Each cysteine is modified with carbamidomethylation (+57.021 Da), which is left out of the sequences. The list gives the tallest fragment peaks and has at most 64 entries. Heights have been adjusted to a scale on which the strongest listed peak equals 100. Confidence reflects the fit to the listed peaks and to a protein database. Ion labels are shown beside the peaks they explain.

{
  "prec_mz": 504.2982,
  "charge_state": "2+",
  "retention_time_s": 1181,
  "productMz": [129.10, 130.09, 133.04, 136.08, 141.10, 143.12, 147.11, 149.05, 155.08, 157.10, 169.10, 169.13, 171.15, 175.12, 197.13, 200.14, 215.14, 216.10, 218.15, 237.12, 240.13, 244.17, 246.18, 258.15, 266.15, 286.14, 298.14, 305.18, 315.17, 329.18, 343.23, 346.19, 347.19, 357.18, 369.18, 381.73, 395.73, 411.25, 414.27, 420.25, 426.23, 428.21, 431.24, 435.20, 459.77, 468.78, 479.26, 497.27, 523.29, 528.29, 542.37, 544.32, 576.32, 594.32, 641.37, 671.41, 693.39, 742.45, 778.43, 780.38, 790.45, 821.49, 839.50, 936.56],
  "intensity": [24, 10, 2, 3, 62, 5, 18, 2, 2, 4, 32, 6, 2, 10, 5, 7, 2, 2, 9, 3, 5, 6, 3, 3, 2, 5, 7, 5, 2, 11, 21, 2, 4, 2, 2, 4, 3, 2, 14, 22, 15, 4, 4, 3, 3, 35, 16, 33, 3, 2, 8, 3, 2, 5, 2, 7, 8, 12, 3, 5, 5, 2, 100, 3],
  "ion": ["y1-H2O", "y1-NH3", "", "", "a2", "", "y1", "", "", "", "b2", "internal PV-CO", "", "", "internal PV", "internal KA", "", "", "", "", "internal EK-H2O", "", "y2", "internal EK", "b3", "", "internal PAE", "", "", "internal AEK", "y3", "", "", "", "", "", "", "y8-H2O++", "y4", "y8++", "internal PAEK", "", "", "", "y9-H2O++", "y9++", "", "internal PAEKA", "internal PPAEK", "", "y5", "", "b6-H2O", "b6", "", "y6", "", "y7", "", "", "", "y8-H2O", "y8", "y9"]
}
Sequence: APPAEKAPVK
Probability correct: 99%
Modified residues: none | Formula: C46H78N12O13 | Protein match: Histone H1.2 (H1-2, P16403) | Location: 12-21 | Taxon: Homo sapiens | Measured neutral mass: 1006.582 Da | Residues whose order the peaks leave open: none

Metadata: The sample comes from Homo sapiens. Fragmentation mode: HCD.